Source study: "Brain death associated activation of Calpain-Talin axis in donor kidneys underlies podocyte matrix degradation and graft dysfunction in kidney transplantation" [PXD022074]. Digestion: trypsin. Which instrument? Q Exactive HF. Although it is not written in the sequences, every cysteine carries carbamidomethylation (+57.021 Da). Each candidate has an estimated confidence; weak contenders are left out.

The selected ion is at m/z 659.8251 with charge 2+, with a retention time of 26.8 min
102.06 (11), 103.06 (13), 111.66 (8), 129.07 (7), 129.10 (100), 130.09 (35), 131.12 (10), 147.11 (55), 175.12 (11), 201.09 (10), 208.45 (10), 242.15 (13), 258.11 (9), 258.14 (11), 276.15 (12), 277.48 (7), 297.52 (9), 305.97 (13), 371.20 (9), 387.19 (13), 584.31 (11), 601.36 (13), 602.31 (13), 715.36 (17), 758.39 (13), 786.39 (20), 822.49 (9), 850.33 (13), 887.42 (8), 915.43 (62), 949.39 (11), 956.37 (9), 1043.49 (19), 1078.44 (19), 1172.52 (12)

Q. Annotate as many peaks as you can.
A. [(147.11, "y_1"), (276.15, "y_2"), (602.31, "y_10 2+"), (584.31, "b_5"), (715.36, "b_6"), (786.39, "b_7"), (915.43, "b_8"), (1043.49, "b_9"), (1172.52, "b_10"), (129.10, "y_1-H2O"), (130.09, "y_1-NH3"), (258.14, "y_2-H2O"), (387.19, "y_3-NH3"), (758.39, "a_7"), (242.15, "internal QL"), (258.11, "internal EQ"), (102.06, "immonium E")]

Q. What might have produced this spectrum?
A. DRAQLMAEQEK
Estimated probability: 0.99

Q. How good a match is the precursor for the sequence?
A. The error is +0.7 ppm, given a calculated m/z of 659.8246.

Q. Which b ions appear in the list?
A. b5, b6, b7, b8, b9 and b10.